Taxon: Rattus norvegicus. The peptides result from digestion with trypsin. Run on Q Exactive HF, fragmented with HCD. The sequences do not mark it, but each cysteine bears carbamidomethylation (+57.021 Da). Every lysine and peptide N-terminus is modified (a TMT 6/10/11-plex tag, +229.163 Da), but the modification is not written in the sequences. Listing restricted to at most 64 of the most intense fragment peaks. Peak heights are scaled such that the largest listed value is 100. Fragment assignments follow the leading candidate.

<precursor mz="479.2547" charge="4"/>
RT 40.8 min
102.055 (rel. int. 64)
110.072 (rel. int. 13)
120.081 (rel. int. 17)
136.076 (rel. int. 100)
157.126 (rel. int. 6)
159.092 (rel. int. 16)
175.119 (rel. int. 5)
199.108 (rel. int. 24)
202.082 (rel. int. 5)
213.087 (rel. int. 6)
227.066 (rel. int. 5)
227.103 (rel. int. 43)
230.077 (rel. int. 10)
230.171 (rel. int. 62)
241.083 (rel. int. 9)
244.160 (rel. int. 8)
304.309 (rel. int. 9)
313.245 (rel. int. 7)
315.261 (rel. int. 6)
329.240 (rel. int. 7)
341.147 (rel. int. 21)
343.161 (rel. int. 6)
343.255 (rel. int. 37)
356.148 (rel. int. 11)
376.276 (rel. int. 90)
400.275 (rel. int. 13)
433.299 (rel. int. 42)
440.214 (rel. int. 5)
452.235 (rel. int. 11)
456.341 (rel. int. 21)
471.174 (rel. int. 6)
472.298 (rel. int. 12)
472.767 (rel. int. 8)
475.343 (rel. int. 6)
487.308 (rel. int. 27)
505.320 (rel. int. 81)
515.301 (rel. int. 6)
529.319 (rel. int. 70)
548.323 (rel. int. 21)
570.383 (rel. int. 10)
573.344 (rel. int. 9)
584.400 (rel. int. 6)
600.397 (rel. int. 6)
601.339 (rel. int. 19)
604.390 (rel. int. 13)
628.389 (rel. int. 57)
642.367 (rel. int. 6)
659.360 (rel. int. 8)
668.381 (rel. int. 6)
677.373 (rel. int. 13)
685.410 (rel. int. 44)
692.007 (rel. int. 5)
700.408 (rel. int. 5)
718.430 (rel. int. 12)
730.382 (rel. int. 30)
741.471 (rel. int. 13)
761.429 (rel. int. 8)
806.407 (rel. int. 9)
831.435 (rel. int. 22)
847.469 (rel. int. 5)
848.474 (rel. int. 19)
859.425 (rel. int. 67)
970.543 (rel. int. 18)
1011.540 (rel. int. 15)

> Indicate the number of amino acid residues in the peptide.
Length: 12 residues.

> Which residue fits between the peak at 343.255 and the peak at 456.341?
The peaks are 113.086 apart, matching leucine or isoleucine (L/I) with residue mass 113.084.

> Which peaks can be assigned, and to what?
376.276 -> y1+ | 433.299 -> y2+ | 548.323 -> y3+ | 677.373 -> y4+ | 806.407 -> y5+ | 452.235 -> y6++ | 343.255 -> b1+ | 456.341 -> b2+ | 570.383 -> b3+ | 685.410 -> b4+ | 848.474 -> b5+ | 1011.540 -> b6+ | 659.360 -> y4-H2O+ | 668.381 -> b4-NH3+ | 315.261 -> a1+ | 343.161 -> int. IND | 356.148 -> int. PEE | 471.174 -> int. PEED | 102.055 -> immonium E | 136.076 -> immonium Y | 230.171 -> intact tag

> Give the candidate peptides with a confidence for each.
IINDYYPEEDGK (0.99)
Likely co-fragmented peptide: VAEVLNDPENVEK, charge 4, m/z 479.27; its peaks: 400.275 -> b2+ | 505.320 -> y2+ | 529.319 -> b3+ | 604.390 -> y3+ | 628.389 -> b4+ | 718.430 -> y4+ | 741.471 -> b5+ | 847.469 -> y5+ | 970.543 -> b7+